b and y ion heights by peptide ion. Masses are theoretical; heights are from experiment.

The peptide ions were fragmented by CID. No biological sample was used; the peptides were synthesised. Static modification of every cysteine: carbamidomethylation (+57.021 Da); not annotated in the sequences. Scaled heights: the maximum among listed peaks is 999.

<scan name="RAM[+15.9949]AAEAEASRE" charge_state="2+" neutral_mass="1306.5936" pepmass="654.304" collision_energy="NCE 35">
<mz>228.15 304.16 359.17 375.18 391.19 423.69 446.22 462.23 502.73 517.26 540.73 576.25 580.78 591.27 646.30 662.31 717.33 791.35 846.38 862.39 917.41 933.43 1004.45 1080.46 1151.50</mz>
<RelativeIntensity>24 36 12 48 24 48 36 770 24 84 72 120 999 156 349 554 96 36 638 36 156 48 96 36 84</RelativeIntensity>
<ion>"b2+" "y2+" "b7++" "b3+" "y3+" "b8++" "b4+" "y4+" "b10++" "b5+" "y10++" "y11++" "b11++" "y5+" "b6+" "y6+" "b7+" "y7+" "b8+" "y8+" "b9+" "y9+" "b10+" "y10+" "y11+"</ion>
</scan>

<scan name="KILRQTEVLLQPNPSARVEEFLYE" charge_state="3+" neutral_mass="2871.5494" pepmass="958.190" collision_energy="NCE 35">
<mz>311.12 424.21 484.80 541.34 571.28 597.88 621.80 639.43 661.91 670.33 700.32 710.44 727.35 740.48 767.46 775.88 815.99 829.36 839.91 859.50 869.52 895.02 896.45 968.59 973.07 1022.60 1081.67 1084.53 1087.13 1151.65 1155.57 1194.76 1225.18 1242.60 1259.65 1281.72 1322.82 1339.65 1363.26 1372.73 1453.70 1533.91 1550.75 1678.81</mz>
<RelativeIntensity>90 30 20 90 30 120 30 10 470 10 20 20 20 10 160 290 10 90 50 20 30 40 20 40 20 80 50 10 180 310 20 80 470 40 10 999 200 100 60 30 20 10 200 20</RelativeIntensity>
<ion>"y2+" "y3+" "b8++" "b9++" "y4+" "b10++" "y10++" "b5+" "b11++" "y11++" "y5+" "b12++" "y12++" "b6+" "b13++" "y13++" "b14++" "y6+" "y14++" "b15++" "b7+" "b16++" "y15++" "b8+" "b17++" "b18++" "b9+" "y8+" "b19++" "b20++" "y9+" "b10+" "b21++" "y10+" "y21++" "b22++" "b11+" "y11+" "b23++" "y23++" "y12+" "b13+" "y13+" "y14+"</ion>
</scan>

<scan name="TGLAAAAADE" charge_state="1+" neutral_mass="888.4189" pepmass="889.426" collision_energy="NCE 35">
<mz>343.20 405.16 414.23 476.20 485.27 547.24 556.31 618.27 627.35 731.36 742.37 788.38</mz>
<RelativeIntensity>20 20 50 80 170 120 360 40 490 40 999 20</RelativeIntensity>
<ion>"b4+" "y4+" "b5+" "y5+" "b6+" "y6+" "b7+" "y7+" "b8+" "y8+" "b9+" "y9+"</ion>
</scan>

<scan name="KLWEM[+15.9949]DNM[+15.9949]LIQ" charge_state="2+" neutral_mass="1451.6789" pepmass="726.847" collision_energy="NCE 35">
<mz>242.19 260.16 373.24 410.19 428.27 520.28 540.73 557.31 597.27 634.32 653.81 704.34 749.35 819.37 896.39 933.41 1025.43 1080.45 1193.53 1211.51 1306.62</mz>
<RelativeIntensity>20 120 20 10 90 30 120 80 629 30 999 110 20 40 50 30 70 110 460 30 959</RelativeIntensity>
<ion>"b2+" "y2+" "y3+" "b6++" "b3+" "y4+" "b8++" "b4+" "b9++" "y5+" "b10++" "b5+" "y6+" "b6+" "y7+" "b7+" "y8+" "b8+" "b9+" "y9+" "b10+"</ion>
</scan>